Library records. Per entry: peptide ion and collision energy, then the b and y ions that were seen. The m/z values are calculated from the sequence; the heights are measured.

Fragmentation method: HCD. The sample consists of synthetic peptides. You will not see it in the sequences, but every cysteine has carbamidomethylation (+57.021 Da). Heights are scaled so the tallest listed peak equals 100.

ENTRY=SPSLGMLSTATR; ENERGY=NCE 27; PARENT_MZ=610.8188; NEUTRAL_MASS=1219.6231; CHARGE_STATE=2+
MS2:
175.119	4 (y1)
185.092	18 (b2)
272.124	17 (b3)
276.167	3 (y2)
347.204	3 (y3)
385.208	8 (b4)
418.718	1 (y8^2)
442.230	6 (b5)
448.251	6 (y4)
475.260	1 (y9^2)
518.776	3 (y10^2)
535.283	26 (y5)
567.303	24 (y11^2)
573.270	7 (b6)
648.367	27 (y6)
686.354	5 (b7)
779.408	20 (y7)
836.429	100 (y8)
949.514	23 (y9)
1036.546	31 (y10)

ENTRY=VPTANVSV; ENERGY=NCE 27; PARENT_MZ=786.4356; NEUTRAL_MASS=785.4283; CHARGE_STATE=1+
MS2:
197.128	5 (b2)
298.176	6 (b3)
304.187	1 (y3)
369.213	14 (b4)
418.230	2 (y4)
483.256	70 (b5)
489.267	3 (y5)
582.325	100 (b6)
590.314	1 (y6)
669.357	23 (b7)
687.367	22 (y7)

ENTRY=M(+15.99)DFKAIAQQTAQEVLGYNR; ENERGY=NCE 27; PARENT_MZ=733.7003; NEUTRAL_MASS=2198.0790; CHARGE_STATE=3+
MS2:
175.119	7 (y1)
263.070	8 (b2)
289.162	13 (y2)
311.669	2 (y5^2)
397.199	3 (b7^2)
410.138	11 (b3)
452.225	16 (y3)
461.229	15 (b8^2)
489.754	5 (y8^2)
509.247	100 (y4)
525.258	13 (b9^2)
538.233	2 (b4)
575.782	22 (b10^2)
609.270	9 (b5)
611.300	7 (b11^2)
622.331	81 (y5)
639.826	2 (y11^2)
675.330	10 (b12^2)
721.399	53 (y6)
722.354	42 (b6)
739.851	39 (b13^2)
789.385	4 (b14^2)
793.391	23 (b7)
850.442	57 (y7)
921.450	22 (b8)
978.500	60 (y8)
1049.508	46 (b9)
1150.585	27 (y10)
1221.593	12 (b11)
1278.644	5 (y11)
1349.652	3 (b12)

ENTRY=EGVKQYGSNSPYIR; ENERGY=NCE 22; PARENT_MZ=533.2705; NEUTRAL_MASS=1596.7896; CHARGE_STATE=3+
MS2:
175.119	5 (y1)
187.071	2 (b2)
274.663	36 (y4^2)
286.140	1 (b3)
288.203	3 (y2)
318.179	14 (y5^2)
375.201	5 (y6^2)
381.693	2 (b7^2)
418.717	2 (y7^2)
425.209	3 (b8^2)
447.227	2 (y8^2)
451.266	11 (y3)
482.230	7 (b9^2)
525.746	25 (b10^2)
528.759	2 (y9^2)
542.293	2 (b5)
548.319	100 (y4)
635.351	25 (y5)
656.836	6 (y11^2)
705.357	2 (b6)
706.370	3 (y12^2)
734.881	2 (y13^2)
749.394	12 (y6)
762.378	3 (b7)
836.426	4 (y7)
849.410	4 (b8)
893.448	2 (y8)
963.453	2 (b9)
1050.485	2 (b10)

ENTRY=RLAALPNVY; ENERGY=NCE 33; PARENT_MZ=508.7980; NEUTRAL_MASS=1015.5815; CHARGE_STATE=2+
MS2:
182.081	16 (y1)
281.150	5 (y2)
311.705	6 (b6^2)
368.727	1 (b7^2)
412.267	8 (b4)
418.261	4 (b8^2)
492.245	4 (y4)
525.351	79 (b5)
736.446	100 (b7)
835.515	13 (b8)

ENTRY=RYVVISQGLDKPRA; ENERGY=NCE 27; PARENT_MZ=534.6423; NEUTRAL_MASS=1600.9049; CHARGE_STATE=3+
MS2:
236.156	50 (y4^2)
316.200	17 (b5^2)
343.209	42 (y3)
350.211	17 (y6^2)
359.716	25 (b6^2)
378.722	58 (y7^2)
419.240	17 (b3)
442.751	25 (y8^2)
452.256	42 (b8^2)
471.304	33 (y4)
486.267	50 (y9^2)
518.309	100 (b4)
542.809	17 (y10^2)
586.331	75 (y5)
631.393	83 (b5)
699.415	25 (y6)
718.425	42 (b6)
756.436	83 (y7)
846.483	17 (b7)
884.495	17 (y8)
903.505	42 (b8)
971.527	17 (y9)
1131.616	25 (b10)

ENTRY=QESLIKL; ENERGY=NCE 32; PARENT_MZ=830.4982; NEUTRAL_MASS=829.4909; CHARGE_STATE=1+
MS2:
258.108	73 (b2)
260.197	100 (y2)
345.140	89 (b3)
373.281	24 (y3)
458.225	100 (b4)
486.365	11 (y4)
571.309	44 (b5)
573.397	33 (y5)
699.404	17 (b6)

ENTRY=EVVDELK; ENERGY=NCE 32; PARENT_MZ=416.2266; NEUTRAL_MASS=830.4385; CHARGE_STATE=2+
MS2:
147.113	40 (y1)
229.118	7 (b2)
260.197	48 (y2)
302.171	9 (y5^2)
389.239	45 (y3)
504.266	100 (y4)
603.335	81 (y5)
702.403	4 (y6)

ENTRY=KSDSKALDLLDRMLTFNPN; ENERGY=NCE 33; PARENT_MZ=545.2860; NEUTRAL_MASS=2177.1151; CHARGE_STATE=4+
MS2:
133.061	10 (y1)
216.134	3 (b2)
230.114	100 (y2)
331.161	6 (b3)
344.156	1 (y3)
365.708	3 (b7^2)
418.193	2 (b4)
423.222	8 (b8^2)
448.249	2 (b12^3)
479.764	6 (b9^2)
491.929	4 (b13^3)
529.624	8 (b14^3)
536.306	2 (b10^2)
546.288	9 (b5)
563.306	19 (b15^3)
593.819	1 (b11^2)
612.329	3 (b16^3)
617.325	3 (b6)
650.344	7 (b17^3)
671.870	2 (b12^2)
730.409	4 (b7)
737.390	6 (b13^2)
781.406	1 (y13^2)
793.932	15 (b14^2)
844.456	34 (b15^2)
917.990	21 (b16^2)
958.520	2 (b9)
975.012	1 (b17^2)
992.498	2 (y8)

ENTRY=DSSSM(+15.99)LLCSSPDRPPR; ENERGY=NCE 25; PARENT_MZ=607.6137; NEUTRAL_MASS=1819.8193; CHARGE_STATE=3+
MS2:
175.119	2 (y1)
203.066	20 (b2)
263.166	4 (y4^2)
290.098	2 (b3)
369.206	5 (y6^2)
377.130	3 (b4)
412.722	7 (y7^2)
456.238	18 (y8^2)
524.166	6 (b5)
525.326	8 (y4)
536.254	66 (y9^2)
592.796	100 (y10^2)
637.250	6 (b6)
649.338	83 (y11^2)
722.855	65 (y12^2)
750.334	3 (b7)
766.371	77 (y13^2)
809.887	77 (y14^2)
853.403	3 (y15^2)

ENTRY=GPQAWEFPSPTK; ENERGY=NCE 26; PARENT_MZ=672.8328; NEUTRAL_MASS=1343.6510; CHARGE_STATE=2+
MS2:
147.113	5 (y1)
155.081	13 (b2)
283.140	27 (b3)
345.213	25 (y3)
354.177	44 (b4)
432.245	10 (y4)
496.248	2 (y8^2)
529.298	58 (y5)
540.257	21 (b5)
595.796	4 (y10^2)
644.322	17 (y11^2)
669.299	16 (b6)
676.366	53 (y6)
805.409	61 (y7)
816.367	13 (b7)
913.420	3 (b8)
991.488	100 (y8)
1000.452	6 (b9)
1062.526	79 (y9)
1190.584	20 (y10)
1198.553	3 (b11)

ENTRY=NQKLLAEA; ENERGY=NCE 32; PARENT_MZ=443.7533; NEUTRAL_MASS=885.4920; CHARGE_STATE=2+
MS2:
219.098	30 (y2)
243.109	83 (b2)
290.135	17 (y3)
371.204	30 (b3)
403.219	4 (y4)
484.288	100 (b4)
597.372	57 (b5)
644.398	61 (y6)
668.409	65 (b6)
797.452	9 (b7)